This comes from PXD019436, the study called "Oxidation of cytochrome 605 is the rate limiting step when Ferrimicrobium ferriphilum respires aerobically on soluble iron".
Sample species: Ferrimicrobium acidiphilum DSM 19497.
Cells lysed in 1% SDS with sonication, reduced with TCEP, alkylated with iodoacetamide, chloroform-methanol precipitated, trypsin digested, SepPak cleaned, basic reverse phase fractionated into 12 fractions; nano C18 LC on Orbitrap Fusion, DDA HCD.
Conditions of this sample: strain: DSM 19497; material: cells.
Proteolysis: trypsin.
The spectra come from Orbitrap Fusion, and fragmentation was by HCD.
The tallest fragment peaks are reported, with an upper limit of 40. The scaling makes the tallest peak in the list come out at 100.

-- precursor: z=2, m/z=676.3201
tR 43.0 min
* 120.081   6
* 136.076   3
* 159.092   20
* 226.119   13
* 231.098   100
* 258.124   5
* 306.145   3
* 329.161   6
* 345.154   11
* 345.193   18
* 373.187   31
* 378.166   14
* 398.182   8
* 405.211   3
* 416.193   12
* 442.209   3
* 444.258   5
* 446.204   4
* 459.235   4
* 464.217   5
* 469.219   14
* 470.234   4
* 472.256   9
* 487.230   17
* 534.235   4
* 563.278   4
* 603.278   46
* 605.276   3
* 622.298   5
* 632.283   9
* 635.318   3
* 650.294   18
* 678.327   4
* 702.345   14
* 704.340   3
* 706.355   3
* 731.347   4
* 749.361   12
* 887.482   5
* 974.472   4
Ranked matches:
#1 SAWAAYVPGAFPD (prob. 99%)
Modifications: none
Molecular formula: C65H86N14O18
Calculated mass: 1350.6245 Da
Cleavages seen: 7 of 12
Precursor neutral mass: 1350.626 Da
Residues whose order the peaks leave open: S1-W3, P8-A10, P12-D13
Ion assignments: Imm-F at 120.081 | Imm-Y at 136.076 | Imm-W at 159.092 | internal-PGA at 226.119 | y2 at 231.098 | internal-AW at 258.124 | internal-AAY at 306.145 | internal-AWA at 329.161 | b3 at 345.154 | internal-PGAF at 373.187 | y3 at 378.166 | b4-H2O at 398.182 | internal-AAYV at 405.211 | b4 at 416.193 | a5 at 459.235 | b5-H2O at 469.219 | b5 at 487.230 | y6 at 603.278 | a6 at 622.298 | b6-H2O at 632.283 | b6 at 650.294 | y7 at 702.345 | b7-H2O at 731.347 | b7 at 749.361 | b10 at 974.472